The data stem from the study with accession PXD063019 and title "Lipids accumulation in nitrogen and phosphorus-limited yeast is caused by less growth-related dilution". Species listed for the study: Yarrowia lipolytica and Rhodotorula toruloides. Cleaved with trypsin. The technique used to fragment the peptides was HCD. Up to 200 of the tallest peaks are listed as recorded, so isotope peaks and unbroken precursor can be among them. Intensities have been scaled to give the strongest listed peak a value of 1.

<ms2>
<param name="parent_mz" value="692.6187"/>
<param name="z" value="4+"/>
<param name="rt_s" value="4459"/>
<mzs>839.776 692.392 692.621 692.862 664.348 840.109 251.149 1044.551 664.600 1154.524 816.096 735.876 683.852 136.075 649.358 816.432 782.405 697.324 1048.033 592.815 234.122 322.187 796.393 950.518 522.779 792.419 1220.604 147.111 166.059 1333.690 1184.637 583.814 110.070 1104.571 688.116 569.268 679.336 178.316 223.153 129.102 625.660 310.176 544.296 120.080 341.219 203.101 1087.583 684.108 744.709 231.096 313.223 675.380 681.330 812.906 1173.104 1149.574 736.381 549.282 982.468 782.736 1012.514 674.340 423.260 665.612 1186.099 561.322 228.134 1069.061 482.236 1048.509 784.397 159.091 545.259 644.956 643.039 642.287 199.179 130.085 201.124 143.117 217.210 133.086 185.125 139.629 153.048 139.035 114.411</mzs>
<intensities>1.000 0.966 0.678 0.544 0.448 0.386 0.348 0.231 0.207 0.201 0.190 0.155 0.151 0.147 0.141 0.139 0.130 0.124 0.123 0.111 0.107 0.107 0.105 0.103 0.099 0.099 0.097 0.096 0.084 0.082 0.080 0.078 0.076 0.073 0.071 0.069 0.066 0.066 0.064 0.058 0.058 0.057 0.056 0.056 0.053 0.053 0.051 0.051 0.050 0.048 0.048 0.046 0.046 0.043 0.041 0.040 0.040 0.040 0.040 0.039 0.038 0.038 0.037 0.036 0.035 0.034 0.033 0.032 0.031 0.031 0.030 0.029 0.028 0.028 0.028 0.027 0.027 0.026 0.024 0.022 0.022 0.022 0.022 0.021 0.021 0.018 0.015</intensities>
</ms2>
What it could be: {"LHAAYVRPGGVAYDLPHGLLEDIYK": 0.90}
Modifications: none | Formula: C129H195N33O35 | Calculated monoisotopic mass: 2766.4493 Da | Mass error: -1.3 ppm | Intensity explained: 55% | Bonds covered: 11 of 24 | Observed mass: 2766.446 Da | Stretches of unproven order: A4-D14, L19-D22
Annotation: 147.111 = y1, 310.176 = y2, 423.260 = y3, 950.518 = y8, 1087.583 = y9, 544.296 = y9^2+, 1184.637 = y10, 592.815 = y10^2+, 649.358 = y11^2+, 816.096 = y22^3+, 839.776 = y23^3+, 664.348 = y24^4+, 251.149 = b2, 322.187 = b3, 735.876 = b14^2+, 792.419 = b15^2+, 625.660 = b18^3+, 1173.104 = b22^2+, 782.405 = b22^3+, 129.102 = y1-H2O, 130.085 = y1-NH3, 583.814 = y10-H2O^2+, 223.153 = a2, 688.116 = parent-H2O^4+, 692.621 = parent^4+, 228.134 = internal GVA, 110.070 = imm. H, 136.075 = imm. Y, 664.600 = y24^4+ 13C, 736.381 = b14^2+ 13C, 782.736 = b22^3+ 13C, 816.432 = y22^3+ 13C, 840.109 = y23^3+ 13C